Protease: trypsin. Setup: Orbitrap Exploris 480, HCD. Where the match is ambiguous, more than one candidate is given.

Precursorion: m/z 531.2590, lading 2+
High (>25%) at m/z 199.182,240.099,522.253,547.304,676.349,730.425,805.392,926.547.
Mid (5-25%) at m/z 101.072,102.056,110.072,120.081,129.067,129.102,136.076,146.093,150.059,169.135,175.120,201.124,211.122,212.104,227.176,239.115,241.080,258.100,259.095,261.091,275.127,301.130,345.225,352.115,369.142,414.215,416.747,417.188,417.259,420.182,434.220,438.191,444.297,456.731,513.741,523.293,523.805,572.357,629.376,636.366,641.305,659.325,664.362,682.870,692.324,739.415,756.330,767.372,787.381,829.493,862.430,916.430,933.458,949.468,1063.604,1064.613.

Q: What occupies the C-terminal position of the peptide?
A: M = methionine.

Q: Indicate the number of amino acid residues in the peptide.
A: It contains 8 residues.

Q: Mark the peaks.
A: a1 at 101.072; imm(E) at 102.056; y1 at 150.059; b2-H2O at 239.115; b2-NH3 at 240.099; y2-NH3 at 261.091; b3-NH3 at 369.142; y3 at 434.220; b7²⁺ at 456.731; precursor-H2O²⁺ at 522.253; y4 at 547.304; y5-NH3 at 659.325; y5 at 676.349; b6-NH3 at 767.372; y6-H2O at 787.381; y6 at 805.392; y7-NH3 at 916.430; y7 at 933.458

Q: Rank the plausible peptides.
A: {"QQEELRQM": "99%"}